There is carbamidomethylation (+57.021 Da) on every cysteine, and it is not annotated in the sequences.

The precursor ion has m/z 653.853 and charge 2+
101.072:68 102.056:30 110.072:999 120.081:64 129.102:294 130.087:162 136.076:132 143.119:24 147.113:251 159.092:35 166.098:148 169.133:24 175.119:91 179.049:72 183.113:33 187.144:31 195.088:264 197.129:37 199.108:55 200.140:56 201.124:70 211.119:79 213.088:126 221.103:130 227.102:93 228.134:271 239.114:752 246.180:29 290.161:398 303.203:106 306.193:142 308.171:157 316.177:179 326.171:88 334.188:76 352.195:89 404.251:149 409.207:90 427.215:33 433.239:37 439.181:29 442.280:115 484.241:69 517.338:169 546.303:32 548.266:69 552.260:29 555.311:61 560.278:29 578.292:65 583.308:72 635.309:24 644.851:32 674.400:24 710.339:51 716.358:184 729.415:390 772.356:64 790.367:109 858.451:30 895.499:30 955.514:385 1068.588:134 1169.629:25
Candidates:
1. HTLPEPDLTGVK (prob. 0.99)
Modified residues: none
Theoretical neutral mass: 1305.6929 Da
Bond coverage: 10 of 11
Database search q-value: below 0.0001
Neutral mass: 1305.691 Da
Order not fixed by the main ion series: P6-D7
Ion assignments: imm(E) at 102.056, imm(H) at 110.072, y1-18 at 129.102, y1-17 at 130.087, y1 at 147.113, internal-PE-28 at 199.108, a2 at 211.119, internal-PD at 213.088, b2-18 at 221.103, internal-PE at 227.102, b2 at 239.114, y2 at 246.180, y3 at 303.203, y6-17^2 at 308.171, internal-PDL at 326.171, b3-18 at 334.188, b3 at 352.195, y4 at 404.251, internal-PDLT at 427.215, internal-PEPD at 439.181, internal-PDLTG at 484.241, y5 at 517.338, b5-18 at 560.278, b5 at 578.292, internal-PDLTGV at 583.308, parent-18^2 at 644.851, y7 at 729.415, b7-18 at 772.356, b7 at 790.367, y8 at 858.451, y9 at 955.514, y10 at 1068.588, y11 at 1169.629

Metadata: Sample organism: Neurospora crassa. Conditions of this sample: strain: FGSC 2489; genotype: wild type; medium: Vogel's salts, pre-grown on 2% sucrose; treatment: D-galacturonic acid + L-rhamnose; dose: 1 mM each; time: 2 minute. Proteolysis: trypsin. Acquisition instrument: Q Exactive.